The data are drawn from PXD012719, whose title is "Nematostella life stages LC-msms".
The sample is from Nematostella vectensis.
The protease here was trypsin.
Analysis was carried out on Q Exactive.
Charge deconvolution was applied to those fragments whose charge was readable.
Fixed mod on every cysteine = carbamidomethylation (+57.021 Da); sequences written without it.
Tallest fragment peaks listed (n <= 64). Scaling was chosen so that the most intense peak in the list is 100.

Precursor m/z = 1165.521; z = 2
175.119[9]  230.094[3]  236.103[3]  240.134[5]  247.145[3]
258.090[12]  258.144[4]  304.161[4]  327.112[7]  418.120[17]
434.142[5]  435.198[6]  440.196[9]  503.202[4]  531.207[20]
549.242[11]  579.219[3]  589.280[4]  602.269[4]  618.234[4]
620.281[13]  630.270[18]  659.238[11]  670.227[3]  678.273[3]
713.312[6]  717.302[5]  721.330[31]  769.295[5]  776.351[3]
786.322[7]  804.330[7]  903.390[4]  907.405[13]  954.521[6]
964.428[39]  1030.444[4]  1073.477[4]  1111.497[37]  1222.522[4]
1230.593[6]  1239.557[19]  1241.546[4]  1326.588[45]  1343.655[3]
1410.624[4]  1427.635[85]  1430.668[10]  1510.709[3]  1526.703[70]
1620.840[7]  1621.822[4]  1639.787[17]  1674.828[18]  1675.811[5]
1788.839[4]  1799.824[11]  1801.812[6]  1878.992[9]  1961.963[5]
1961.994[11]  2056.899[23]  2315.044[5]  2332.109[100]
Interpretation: VSSPCCIVTSQFGWTANMER (prob. 99%)
Modifications: only the fixed ones
Molecular formula: C98H152N28O32S3
Backbone bonds with an ion: 16 of 19
Source protein: Histidine kinase/HSP90-like ATPase domain-containing protein (NEMVEDRAFT_v1g178640, A7RJ66)
Protein's organism: Nematostella vectensis
Specificity: one end was not made by the enzyme
Assignments:
y1	175.119
internal PC-CO	230.094
internal PC	258.090
y2	304.161
internal PCC	418.120
y3	435.198
internal PCCI	531.207
y4	549.242
y5-H2O	602.269
y5	620.281
internal PCCIV	630.270
y6	721.330
b7-H2O	786.322
b7	804.330
y7	907.405
y8	964.428
b10-H2O	1073.477
y9	1111.497
y10-NH3	1222.522
y10	1239.557
y11	1326.588
y12	1427.635
y13	1526.703
y14	1639.787
y15	1799.824
y17	2056.899